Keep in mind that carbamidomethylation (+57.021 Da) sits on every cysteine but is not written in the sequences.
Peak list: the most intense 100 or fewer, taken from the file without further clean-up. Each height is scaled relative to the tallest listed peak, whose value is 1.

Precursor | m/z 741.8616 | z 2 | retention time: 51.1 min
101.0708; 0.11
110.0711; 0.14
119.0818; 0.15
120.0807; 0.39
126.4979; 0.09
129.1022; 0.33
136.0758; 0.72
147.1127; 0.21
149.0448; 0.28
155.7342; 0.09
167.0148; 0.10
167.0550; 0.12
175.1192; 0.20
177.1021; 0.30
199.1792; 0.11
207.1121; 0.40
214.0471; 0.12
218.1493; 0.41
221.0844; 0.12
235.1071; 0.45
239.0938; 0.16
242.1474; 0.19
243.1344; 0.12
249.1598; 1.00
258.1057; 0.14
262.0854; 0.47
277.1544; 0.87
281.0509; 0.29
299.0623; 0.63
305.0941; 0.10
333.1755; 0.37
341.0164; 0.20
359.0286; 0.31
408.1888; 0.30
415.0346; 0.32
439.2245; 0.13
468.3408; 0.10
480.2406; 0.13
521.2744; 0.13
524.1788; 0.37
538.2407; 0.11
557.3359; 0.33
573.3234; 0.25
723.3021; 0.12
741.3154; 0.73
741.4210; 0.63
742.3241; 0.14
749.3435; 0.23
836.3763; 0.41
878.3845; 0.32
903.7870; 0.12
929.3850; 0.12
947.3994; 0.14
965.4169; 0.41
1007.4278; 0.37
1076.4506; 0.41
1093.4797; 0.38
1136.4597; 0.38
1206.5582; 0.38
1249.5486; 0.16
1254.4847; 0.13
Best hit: YLIQEGEEITCK [0.99]
Modifications: only the fixed ones
Chemical formula: C64H103N15O23S
Monoisotopic mass: 1481.7072 Da
Share of listed intensity explained: 34%
From protein: Complement factor H (CFH, P08603)
Location: 843-854
Stretches of unproven order: Y1-L2, G6-E8, T10-C11
Labelled peaks:
- 147.11: y(1)
- 408.19: y(3)
- 521.27: y(4)
- 836.38: y(7)
- 965.42: y(8)
- 1093.48: y(9)
- 1206.56: y(10)
- 277.15: b(2)
- 129.10: y(1)-H2O
- 947.40: y(8)-H2O
- 1076.45: y(9)-NH3
- 538.24: y(9)-H2O(2+)
- 249.16: a(2)
- 101.07: imm(Q)
- 136.08: imm(Y)

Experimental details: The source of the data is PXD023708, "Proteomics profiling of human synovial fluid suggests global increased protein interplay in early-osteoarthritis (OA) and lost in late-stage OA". Sample from Homo sapiens. The study profiles the synovial fluid proteome of patients with late-stage knee osteoarthritis (arthroplasty), early knee osteoarthritis (arthroscopy for degenerative meniscal tear) and deceased controls without knee osteoarthritis. It examines differential expression and protein co-expression across the groups. Samples were measured mainly by data-independent acquisition, with some data-dependent runs. Proteins were cut into peptides with trypsin. For these measurements the instrument was Q Exactive HF-X and fragmentation was done by HCD.